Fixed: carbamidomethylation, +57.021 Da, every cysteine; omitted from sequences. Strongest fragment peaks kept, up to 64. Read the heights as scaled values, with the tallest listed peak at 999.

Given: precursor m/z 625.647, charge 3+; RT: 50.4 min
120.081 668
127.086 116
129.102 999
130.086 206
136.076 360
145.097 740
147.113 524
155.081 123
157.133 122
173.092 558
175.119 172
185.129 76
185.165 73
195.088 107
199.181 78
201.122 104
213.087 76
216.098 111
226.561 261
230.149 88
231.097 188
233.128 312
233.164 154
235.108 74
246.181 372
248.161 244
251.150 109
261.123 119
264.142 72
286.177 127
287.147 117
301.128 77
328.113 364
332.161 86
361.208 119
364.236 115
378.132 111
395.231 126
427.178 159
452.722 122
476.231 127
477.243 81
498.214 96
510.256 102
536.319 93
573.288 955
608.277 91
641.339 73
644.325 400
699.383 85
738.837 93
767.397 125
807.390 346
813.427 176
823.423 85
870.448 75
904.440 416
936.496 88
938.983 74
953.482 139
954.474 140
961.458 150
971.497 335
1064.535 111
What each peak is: 147.113 -> y1 +K; 246.181 -> y2 +V; 361.208 -> y3 +D; 476.231 -> y4 +D; 573.288 -> y5 +P; 287.147 -> y5^2+; 644.325 -> y6 +A; 807.390 -> y7 +Y; 904.440 -> y8 +P; 452.722 -> y8^2+; 961.458 -> y9 +G; 738.837 -> y13^2+; 173.092 -> b2 +TA; 286.177 -> b3 +L; 536.319 -> b5 +IH; 699.383 -> b6 +Y; 813.427 -> b7 +N; 971.497 -> b9 +TG; 129.102 -> y1-H2O; 130.086 -> y1-NH3; 155.081 -> b2-H2O; 953.482 -> b9-H2O; 954.474 -> b9-NH3; 477.243 -> b9-H2O^2+; 145.097 -> a2; 157.133 -> internal-AL-CO; 185.129 -> internal-AL; 213.087 -> internal-PD; 216.098 -> internal-NT; 233.128 -> internal-PY-CO; 235.108 -> internal-YA; 251.150 -> internal-IH; 261.123 -> internal-PY; 301.128 -> internal-HY; 328.113 -> internal-PDD; 332.161 -> internal-PYA; 364.236 -> internal-LIH; 136.076 -> immonium Y
ID: TALIHYNTGPYAPDDVK
How sure: 0.99
Next best: nothing close
Modified residues: none; Chemical formula: C85H127N21O27; Matched intensity: 72%; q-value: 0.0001; Neutral mass: 1873.919 Da; Order not shown by the fragments: T1-A2

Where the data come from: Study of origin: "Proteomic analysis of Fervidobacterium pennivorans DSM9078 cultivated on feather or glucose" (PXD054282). Species of origin: Fervidobacterium pennivorans DSM 9078. Sample details: strain: DSM 9078; genome: CP003260. Proteins were cut into peptides with trypsin. Which instrument? Orbitrap Exploris 480.